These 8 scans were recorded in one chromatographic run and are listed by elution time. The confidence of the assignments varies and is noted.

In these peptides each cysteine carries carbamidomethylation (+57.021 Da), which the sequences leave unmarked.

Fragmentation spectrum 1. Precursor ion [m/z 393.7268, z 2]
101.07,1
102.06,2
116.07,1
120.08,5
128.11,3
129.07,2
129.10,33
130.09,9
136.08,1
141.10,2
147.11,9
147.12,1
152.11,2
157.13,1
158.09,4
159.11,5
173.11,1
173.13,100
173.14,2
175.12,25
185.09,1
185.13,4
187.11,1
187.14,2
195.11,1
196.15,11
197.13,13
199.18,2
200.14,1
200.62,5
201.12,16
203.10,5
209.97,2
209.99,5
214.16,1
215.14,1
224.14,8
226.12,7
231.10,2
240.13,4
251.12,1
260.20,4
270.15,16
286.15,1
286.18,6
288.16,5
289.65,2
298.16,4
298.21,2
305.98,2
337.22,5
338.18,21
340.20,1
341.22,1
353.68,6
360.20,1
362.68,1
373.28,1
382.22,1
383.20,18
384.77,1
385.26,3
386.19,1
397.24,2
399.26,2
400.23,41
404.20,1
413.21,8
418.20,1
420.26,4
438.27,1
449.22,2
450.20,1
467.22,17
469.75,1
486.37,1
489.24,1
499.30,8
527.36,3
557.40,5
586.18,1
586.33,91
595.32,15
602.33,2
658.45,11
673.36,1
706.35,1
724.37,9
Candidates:
1. SLSVPQR | 30%
2. something else | 70%
Explained peaks:
175.12,y1 +R
400.23,y3 +PQ
499.30,y4 +V
586.33,y5 +S
201.12,b2 +SL
288.16,b3 +S
158.09,y1-NH3
382.22,y3-H2O
383.20,y3-NH3
270.15,b3-H2O
173.13,a2
159.11,int. SV-CO
187.11,int. SV
197.13,int. VP
226.12,int. PQ
397.24,int. LSVP
101.07,immonium Q

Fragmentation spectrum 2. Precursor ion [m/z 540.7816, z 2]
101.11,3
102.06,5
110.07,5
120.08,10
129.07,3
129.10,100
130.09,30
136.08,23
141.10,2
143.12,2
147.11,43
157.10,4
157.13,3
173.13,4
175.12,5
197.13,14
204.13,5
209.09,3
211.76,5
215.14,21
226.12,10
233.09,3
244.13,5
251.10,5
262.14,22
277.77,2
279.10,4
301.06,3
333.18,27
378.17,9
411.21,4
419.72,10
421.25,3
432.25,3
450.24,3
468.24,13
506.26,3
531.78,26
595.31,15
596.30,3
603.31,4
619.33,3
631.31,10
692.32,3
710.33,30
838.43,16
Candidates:
1. ELKDYVADK | 99%
Matched intensity: 82%; Bonds covered: 7 of 8; Taxon: Clostridioides difficile
Explained peaks:
147.11,y1 +K
262.14,y2 +D
333.18,y3 +A
432.25,y4 +V
595.31,y5 +Y
710.33,y6 +D
838.43,y7 +K
419.72,y7^2+
129.10,y1-H2O
130.09,y1-NH3
244.13,y2-H2O
692.32,y6-H2O
411.21,y7-NH3^2+
468.24,b4-H2O
631.31,b5-H2O
102.06,a1
215.14,a2
531.78,precursor-H2O^2+
251.10,int. DY-CO
279.10,int. DY
378.17,int. DYV
506.26,int. KDYV
101.11,immonium K
136.08,immonium Y

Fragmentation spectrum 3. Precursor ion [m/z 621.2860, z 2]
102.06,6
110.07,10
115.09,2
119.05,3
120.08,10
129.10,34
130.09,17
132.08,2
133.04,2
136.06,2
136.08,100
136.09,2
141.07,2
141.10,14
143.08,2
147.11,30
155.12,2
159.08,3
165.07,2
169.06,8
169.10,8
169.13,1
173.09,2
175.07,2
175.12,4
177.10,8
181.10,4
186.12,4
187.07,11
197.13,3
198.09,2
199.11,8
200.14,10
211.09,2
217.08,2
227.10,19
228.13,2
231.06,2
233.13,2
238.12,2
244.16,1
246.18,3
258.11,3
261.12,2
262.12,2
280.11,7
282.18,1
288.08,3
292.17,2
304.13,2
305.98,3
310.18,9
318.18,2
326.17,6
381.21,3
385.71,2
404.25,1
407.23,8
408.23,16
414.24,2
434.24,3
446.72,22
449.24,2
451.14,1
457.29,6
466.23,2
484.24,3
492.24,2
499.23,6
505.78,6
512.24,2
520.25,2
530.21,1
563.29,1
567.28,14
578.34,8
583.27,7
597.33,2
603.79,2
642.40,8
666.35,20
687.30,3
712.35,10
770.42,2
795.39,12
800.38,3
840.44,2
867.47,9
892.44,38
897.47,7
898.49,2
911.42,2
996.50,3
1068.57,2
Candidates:
1. EGYPEVGEAYK | 98%
Matched intensity: 59%; Bonds covered: 8 of 10; Taxon: Clostridioides difficile
Explained peaks:
147.11,y1 +K
310.18,y2 +Y
381.21,y3 +A
567.28,y5 +GE
666.35,y6 +V
795.39,y7 +E
892.44,y8 +P
446.72,y8^2+
187.07,b2 +EG
129.10,y1-H2O
130.09,y1-NH3
292.17,y2-H2O
492.24,y4-H2O
169.06,b2-H2O
102.06,a1
159.08,a2
199.11,int. PE-CO
227.10,int. PE
233.13,int. YP-CO
258.11,int. GEA
261.12,int. YP
326.17,int. PEV
512.24,int. PEVGE
583.27,int. PEVGEA
136.08,immonium Y

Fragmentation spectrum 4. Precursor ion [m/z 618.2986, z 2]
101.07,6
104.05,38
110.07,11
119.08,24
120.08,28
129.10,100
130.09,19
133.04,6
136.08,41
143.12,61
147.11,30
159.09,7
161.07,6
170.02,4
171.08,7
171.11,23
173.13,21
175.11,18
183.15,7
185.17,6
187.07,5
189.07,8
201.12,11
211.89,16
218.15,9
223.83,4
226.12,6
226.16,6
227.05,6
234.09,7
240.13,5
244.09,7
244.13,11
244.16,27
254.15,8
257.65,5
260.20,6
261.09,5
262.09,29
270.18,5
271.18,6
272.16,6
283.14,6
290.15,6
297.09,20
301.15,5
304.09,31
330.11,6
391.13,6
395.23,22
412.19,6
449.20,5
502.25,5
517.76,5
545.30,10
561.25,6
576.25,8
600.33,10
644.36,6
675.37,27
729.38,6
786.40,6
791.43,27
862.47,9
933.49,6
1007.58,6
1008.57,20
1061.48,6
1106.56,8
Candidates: not identified

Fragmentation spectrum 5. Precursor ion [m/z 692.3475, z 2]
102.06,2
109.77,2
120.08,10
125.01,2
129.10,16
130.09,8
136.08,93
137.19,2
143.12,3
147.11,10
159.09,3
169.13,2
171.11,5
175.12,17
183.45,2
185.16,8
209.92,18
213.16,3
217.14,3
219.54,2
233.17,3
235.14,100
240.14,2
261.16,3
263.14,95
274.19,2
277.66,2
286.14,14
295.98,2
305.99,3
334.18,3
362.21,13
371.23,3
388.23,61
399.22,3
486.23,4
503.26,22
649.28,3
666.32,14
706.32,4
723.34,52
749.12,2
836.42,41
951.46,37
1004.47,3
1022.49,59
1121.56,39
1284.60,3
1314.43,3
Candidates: none found

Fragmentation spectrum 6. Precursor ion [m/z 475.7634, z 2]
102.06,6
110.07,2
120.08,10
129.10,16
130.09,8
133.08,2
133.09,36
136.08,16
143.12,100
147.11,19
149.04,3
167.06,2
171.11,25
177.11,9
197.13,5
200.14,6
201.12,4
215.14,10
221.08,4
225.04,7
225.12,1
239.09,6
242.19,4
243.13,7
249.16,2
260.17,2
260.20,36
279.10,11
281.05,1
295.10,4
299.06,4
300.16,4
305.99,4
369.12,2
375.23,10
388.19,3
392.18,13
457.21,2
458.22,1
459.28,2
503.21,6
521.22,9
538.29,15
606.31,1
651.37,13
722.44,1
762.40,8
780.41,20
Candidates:
1. GLELYDIK | 98%
Matched intensity: 73%; Bonds covered: 6 of 7; Taxon: Clostridioides difficile
Explained peaks:
147.11,y1 +K
260.20,y2 +I
375.23,y3 +D
538.29,y4 +Y
651.37,y5 +L
780.41,y6 +E
171.11,b2 +GL
300.16,b3 +E
129.10,y1-H2O
130.09,y1-NH3
242.19,y2-H2O
762.40,y6-H2O
143.12,a2
215.14,int. LE-CO
225.12,int. LE-H2O
243.13,int. LE
279.10,int. YD
392.18,int. LYD
521.22,int. ELYD
102.06,immonium E
136.08,immonium Y

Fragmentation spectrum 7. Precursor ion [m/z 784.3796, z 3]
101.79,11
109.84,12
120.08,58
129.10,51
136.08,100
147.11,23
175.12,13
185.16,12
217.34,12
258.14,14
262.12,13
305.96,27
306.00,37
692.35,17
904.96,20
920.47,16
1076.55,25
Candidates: unidentified

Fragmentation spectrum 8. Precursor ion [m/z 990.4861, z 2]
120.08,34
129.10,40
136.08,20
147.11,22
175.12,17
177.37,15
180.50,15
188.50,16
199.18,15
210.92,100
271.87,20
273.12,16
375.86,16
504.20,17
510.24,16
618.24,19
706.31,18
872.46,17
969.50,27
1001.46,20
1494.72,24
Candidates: unknown

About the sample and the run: The sample was taken from Clostridioides difficile 630. Digestion was done with trypsin. Fragmentation by HCD; spectra measured on Q Exactive HF.